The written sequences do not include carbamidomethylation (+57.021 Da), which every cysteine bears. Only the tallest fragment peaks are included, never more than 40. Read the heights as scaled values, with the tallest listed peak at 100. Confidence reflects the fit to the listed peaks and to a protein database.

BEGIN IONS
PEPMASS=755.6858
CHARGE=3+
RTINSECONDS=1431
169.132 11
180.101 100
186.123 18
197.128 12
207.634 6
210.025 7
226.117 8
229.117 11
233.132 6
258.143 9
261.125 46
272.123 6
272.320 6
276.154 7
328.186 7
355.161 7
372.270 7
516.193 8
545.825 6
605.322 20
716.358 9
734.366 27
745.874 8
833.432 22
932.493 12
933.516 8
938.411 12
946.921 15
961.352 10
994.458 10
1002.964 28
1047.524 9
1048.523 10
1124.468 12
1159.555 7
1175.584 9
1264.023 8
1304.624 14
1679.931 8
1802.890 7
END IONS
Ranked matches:
#1 IM(+15.99)IGDDDGKEQDVVESNKEK: 0.90
PTMs: oxidation on M2; Chemical formula: C92H153N25O39S; Calculated monoisotopic mass: 2264.0478 Da; Error: -5.4 ppm; Bond coverage: 9 of 19; Protein: Uncharacterized protein (Fjoh_2692, A5FGF7); Protein positions: 86-105; Taxon: Flavobacterium johnsoniae
Peak assignments:
261.125: b2
1002.964: y18++
734.366: y6
833.432: y7
605.322: y5
186.123: internal-GK
1304.624: y11
932.493: y8
197.128: b2-CH4SO
229.117: internal-VE
1048.523: y9 iso1
994.458: y18-NH3++
1047.524: y9
258.143: y2-H2O
716.358: y6-H2O
1175.584: y10
276.154: y2
328.186: internal-VVE
233.132: a2

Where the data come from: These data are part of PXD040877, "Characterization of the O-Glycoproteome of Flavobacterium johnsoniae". The biological source of the sample is Flavobacterium johnsoniae UW101. Sample details: strain: UW101; material: soluble fraction; extract: SDS-PAGE gel bands, trypsin digest. The protease used was trypsin. Which instrument? Orbitrap Fusion Lumos.